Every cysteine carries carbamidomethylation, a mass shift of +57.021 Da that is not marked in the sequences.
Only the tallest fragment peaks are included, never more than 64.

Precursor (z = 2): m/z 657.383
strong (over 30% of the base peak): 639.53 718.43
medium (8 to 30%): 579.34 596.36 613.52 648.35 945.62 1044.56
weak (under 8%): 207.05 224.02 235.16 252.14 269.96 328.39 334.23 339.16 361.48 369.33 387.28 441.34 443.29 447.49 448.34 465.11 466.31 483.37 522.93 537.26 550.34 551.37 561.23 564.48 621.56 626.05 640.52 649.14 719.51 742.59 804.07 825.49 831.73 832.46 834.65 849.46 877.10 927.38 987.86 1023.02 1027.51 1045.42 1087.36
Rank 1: (ac)-QVVNIPSFIVR (0.80); alternatively another sequence or form (0.20)
Fragment assignments: {"718.43": "y6", "945.62": "y8", "596.36": "b5", "1044.56": "y9", "579.34": "b5-NH3", "648.35": "parent-H2O²⁺", "483.37": "b4", "831.73": "y7", "719.51": "y6 iso1", "466.31": "b4-NH3", "522.93": "y9²⁺", "252.14": "b2-H2O", "621.56": "y5", "1045.42": "y9 iso1"}

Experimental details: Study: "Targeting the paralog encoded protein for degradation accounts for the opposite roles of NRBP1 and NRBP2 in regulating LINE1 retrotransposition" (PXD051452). Source organism: Homo sapiens. Experimental condition: strain: MCF-7; material: cells; extract: immunoprecipitate, in-gel trypsin digest. Enzyme used for proteolysis: trypsin. The fragment scans are low resolution (about ±0.5 m/z).